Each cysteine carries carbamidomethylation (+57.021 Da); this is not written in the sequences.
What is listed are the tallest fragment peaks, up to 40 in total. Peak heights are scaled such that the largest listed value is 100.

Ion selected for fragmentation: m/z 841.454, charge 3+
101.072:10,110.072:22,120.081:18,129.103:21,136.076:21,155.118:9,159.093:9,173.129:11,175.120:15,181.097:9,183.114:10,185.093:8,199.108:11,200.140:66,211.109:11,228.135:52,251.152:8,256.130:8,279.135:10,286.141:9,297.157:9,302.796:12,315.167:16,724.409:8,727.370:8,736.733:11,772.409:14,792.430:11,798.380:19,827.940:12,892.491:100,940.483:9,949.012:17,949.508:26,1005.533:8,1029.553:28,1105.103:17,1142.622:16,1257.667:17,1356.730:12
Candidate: NISPTINQANIVDLHPASVYSIR
Estimated probability: 99%
Also possible: none in contention
Modified residues: none
Matched intensity: 78%
Bond coverage: 13 of 22
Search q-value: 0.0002
Observed mass: 2521.340 Da
Order not shown by the fragments: N1-I2, P4-T5, N7-Q8, N10-I11, P16-A17, S18-I22
Ions assigned:
101.072 immonium Q
110.072 immonium H
136.076 immonium Y
175.120 y1
181.097 internal PT-H2O
185.093 internal SP
199.108 internal PT
200.140 a2
211.109 b2-NH3
228.135 b2
251.152 internal LH
256.130 internal PAS
286.141 internal SPT
297.157 b3-H2O
315.167 b3
724.409 y6
736.733 y20(3+)
792.430 y14(2+)
827.940 y15(2+)
892.491 y8
940.483 y17-NH3(2+)
949.012 y17(2+)
949.508 y17(2+) iso1
1005.533 y18(2+)
1029.553 y9
1142.622 y10
1257.667 y11
1356.730 y12

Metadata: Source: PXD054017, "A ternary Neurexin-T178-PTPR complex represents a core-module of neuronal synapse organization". The study's record names Mus musculus and Rattus norvegicus. Proteins were digested with trypsin. For these spectra the fragmentation method was HCD.